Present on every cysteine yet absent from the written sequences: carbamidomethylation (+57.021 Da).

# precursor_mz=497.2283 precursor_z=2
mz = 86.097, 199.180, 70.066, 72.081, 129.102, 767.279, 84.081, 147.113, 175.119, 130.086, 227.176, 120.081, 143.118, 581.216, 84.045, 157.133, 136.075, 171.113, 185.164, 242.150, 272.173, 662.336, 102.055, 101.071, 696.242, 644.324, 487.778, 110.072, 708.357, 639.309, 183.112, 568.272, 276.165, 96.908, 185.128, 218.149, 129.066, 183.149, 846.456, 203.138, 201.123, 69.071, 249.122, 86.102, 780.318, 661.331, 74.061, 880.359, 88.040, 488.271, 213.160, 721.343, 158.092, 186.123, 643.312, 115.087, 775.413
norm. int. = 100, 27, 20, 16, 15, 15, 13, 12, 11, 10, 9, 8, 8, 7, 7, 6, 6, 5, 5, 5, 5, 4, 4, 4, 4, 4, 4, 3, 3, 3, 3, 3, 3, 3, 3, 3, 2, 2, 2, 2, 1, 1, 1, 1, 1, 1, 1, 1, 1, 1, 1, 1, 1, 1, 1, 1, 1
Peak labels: 175.12 y1; 581.22 y4; 696.24 y5; 767.28 y6; 880.36 y7; 227.18 b2; 158.09 y1-NH3; 199.18 a2; 157.13 int LA-CO; 185.13 int LA; 86.10 immonium L/I; 88.04 immonium D
Putative IDs:
1. ILADCMDR (confident)
Chemical formula: C39H68N12O14S2
Theoretical neutral mass: 992.4419 Da
Error: +0.1 ppm
Backbone bonds with an ion: 5 of 7
Neutral mass: 992.442 Da

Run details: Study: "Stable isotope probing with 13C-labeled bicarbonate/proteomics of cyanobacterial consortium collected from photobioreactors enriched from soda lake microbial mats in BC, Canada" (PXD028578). Stable isotope probing with 13C-bicarbonate combined with metaproteomics was used to follow carbon transfer from the cyanobacterium Candidatus Phormidium alkaliphilum to heterotrophic members of an alkaliphilic soda-lake consortium. Cultures from a stirred photobioreactor received 2% 13C bicarbonate under a 16:8 h light:dark cycle. Samples were taken initially and at the end of each day and night over two days. Proteolysis was carried out with trypsin. Fragmentation was carried out by HCD, with Q Exactive as the instrument.